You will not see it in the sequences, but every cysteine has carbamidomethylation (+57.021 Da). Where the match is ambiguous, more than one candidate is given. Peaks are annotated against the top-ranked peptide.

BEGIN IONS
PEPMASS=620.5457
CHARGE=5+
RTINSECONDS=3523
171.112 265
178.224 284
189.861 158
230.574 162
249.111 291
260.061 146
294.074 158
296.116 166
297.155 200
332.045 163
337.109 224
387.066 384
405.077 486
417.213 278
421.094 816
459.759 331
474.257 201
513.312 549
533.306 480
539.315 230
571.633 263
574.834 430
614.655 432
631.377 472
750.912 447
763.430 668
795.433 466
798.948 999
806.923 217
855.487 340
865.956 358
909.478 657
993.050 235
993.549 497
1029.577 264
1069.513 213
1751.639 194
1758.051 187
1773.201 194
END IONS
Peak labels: y9(2+) 539.315, y10(2+) +A 574.834, y11(2+) +L 631.377, y13(2+) +TY 763.430, y14(2+) +A 798.948, y15(2+) +L 855.487, y18(2+) +AGF 993.050, b8(2+) 417.213, y8-NH3(2+) 474.257, int PAAG 297.155, y18(2+) isotope 993.549
Peptide call: AHDKPVNAIPAAGFLATYLALTLRHPQGR, good
Molecular formula: C141H224N42O37
Intensity explained: 34%
Bond coverage: 8 of 28
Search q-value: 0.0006

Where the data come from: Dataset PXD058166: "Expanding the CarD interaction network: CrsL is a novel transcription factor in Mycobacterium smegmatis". Organism(s): Mycolicibacterium smegmatis. The sample: material: cells; genotype: ApeB-FLAG; treatment: anhydrotetracycline induction; dose: 10 ng/mL anhydrotetracycline; time: stationary phase (24 h); medium: Middlebrook 7H9 with 0.2% glycerol and 0.05% Tween 80; extract: anti-FLAG immunoprecipitation eluate. Cleavage enzyme: trypsin. Instrument: Orbitrap Fusion Lumos, HCD.